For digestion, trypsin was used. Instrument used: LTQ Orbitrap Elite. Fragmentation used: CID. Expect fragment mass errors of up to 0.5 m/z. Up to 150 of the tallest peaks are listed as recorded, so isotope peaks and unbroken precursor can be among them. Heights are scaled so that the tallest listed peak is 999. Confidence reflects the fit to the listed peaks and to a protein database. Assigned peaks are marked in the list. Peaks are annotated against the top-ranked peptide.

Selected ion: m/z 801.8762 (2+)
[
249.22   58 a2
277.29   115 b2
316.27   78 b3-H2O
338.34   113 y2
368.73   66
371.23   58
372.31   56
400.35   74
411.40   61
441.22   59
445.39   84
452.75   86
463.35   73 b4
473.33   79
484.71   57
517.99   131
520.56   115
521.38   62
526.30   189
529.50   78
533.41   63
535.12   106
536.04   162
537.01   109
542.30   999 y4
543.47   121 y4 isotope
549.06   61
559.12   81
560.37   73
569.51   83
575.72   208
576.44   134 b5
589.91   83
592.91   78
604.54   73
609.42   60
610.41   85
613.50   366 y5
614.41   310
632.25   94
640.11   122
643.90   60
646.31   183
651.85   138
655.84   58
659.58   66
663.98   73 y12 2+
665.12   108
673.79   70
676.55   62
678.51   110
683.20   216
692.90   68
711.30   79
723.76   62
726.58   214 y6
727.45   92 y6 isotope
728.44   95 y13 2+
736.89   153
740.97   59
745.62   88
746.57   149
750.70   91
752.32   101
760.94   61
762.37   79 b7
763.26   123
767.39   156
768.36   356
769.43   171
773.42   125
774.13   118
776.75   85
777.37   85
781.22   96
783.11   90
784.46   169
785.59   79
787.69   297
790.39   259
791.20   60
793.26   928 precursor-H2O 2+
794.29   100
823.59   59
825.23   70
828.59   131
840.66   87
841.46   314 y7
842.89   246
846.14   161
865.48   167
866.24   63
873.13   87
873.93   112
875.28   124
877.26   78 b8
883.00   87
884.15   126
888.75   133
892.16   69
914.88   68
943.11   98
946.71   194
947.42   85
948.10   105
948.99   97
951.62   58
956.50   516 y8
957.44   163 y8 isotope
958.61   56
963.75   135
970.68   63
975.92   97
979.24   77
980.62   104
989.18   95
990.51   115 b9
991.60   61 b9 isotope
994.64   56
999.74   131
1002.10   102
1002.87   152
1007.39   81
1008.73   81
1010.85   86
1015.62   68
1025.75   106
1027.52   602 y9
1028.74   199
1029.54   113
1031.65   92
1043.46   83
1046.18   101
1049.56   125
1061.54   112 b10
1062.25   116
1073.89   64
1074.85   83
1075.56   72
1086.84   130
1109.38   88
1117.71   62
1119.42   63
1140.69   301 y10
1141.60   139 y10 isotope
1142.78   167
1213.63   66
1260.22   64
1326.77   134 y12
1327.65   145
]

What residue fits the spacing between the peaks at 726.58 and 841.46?
The interval measures 114.88 and matches aspartate (D), residue mass 115.03.

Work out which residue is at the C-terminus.
The residue is arginine (R).

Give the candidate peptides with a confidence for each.
#1 FEGELADDLAGFYR [0.99]